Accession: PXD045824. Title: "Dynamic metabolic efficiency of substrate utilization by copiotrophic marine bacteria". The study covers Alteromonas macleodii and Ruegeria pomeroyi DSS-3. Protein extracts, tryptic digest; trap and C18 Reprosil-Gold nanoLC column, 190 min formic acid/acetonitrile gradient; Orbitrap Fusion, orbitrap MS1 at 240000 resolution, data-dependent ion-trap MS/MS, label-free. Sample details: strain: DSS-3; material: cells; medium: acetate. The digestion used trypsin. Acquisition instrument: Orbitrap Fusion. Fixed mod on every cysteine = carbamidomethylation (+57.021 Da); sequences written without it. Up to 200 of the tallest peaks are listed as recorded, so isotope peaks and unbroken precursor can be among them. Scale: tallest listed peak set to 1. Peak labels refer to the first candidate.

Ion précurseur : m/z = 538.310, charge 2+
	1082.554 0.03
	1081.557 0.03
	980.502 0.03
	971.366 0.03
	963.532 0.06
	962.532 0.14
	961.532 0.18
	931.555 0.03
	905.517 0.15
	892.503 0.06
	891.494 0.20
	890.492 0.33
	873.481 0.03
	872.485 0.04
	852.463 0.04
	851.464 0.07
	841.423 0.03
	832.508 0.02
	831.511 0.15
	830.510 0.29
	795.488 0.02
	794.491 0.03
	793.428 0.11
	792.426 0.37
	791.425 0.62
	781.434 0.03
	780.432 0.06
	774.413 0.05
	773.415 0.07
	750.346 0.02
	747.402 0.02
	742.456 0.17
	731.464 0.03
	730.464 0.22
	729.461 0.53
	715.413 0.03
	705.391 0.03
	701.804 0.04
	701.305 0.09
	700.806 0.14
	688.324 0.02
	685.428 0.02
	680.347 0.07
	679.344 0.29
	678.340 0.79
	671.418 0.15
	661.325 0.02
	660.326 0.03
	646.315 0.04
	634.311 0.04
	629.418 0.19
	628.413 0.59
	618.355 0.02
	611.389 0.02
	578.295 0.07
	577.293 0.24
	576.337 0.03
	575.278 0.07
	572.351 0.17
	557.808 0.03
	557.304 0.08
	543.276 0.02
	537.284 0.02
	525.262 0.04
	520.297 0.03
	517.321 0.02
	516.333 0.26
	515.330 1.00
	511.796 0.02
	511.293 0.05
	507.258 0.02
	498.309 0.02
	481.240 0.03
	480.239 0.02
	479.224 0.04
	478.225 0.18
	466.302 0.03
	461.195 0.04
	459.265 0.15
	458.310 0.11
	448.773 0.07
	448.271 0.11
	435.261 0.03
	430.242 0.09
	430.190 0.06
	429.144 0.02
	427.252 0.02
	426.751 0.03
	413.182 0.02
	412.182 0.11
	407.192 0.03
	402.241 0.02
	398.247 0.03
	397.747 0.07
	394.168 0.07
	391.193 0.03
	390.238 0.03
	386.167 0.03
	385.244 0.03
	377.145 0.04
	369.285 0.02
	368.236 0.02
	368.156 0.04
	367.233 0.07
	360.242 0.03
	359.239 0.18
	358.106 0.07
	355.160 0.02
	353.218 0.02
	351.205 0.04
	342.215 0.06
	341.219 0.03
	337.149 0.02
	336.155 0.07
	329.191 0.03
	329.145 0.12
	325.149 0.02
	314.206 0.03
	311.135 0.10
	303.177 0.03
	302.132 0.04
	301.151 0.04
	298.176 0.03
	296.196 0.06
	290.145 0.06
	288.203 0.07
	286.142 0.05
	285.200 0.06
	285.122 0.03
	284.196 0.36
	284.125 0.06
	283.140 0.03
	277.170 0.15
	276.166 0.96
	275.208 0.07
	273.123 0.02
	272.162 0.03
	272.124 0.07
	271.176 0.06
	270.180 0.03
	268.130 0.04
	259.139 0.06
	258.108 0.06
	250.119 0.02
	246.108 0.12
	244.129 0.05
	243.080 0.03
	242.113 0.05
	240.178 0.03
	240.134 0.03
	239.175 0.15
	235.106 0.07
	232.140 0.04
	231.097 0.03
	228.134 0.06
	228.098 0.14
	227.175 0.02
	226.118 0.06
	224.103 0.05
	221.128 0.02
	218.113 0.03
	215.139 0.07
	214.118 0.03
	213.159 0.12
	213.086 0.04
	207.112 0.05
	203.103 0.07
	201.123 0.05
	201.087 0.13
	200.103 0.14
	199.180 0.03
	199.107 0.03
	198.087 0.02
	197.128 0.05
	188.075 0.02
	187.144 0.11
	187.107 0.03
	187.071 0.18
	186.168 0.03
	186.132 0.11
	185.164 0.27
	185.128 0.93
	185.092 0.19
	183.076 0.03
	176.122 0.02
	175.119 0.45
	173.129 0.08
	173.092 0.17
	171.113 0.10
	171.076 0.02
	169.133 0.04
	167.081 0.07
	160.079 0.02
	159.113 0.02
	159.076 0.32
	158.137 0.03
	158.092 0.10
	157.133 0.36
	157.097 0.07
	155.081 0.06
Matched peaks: y1 = 175.119, y2 = 288.203, y3 = 359.239, y4 = 458.310, y5 = 515.330, y6 = 628.413, y7 = 729.461, y8 = 830.510, y9 = 931.555, b3 = 246.108, y1-NH3 = 158.092, y2-NH3 = 271.176, y3-NH3 = 342.215, y6-NH3 = 611.389, b3-H2O = 228.098, b4-H2O = 329.145, b5-H2O = 430.190, b6-H2O = 543.276, a3 = 218.113, internal GVA = 228.134, internal LGV = 270.180, internal TLG = 272.162, internal LGVA = 341.219, y1 M+1 = 176.122, y3 M+1 = 360.242, y5 M+1 = 516.333, y6 M+1 = 629.418, y7 M+1 = 730.464, y7 M+2 = 731.464, y8 M+1 = 831.511, y8 M+2 = 832.508
Candidates, best first:
  SGTTTLGVALR, probability 99%
Mods: none | Explained intensity: 26% | Bond coverage: 9 of 10 | Taxon: Ruegeria pomeroyi | Measured neutral mass: 1074.605 Da | Residues the ladder does not order: S1-G2
Likely co-fragmented peptide: IAVLTVSDTR/2 at m/z 537.81, with b2 = 185.128, y2 = 276.166, b3 = 284.196, y3 = 391.193, y4 = 478.225, y5 = 577.293, y6 = 678.340, y7 = 791.425, y8 = 890.492, y9 = 961.532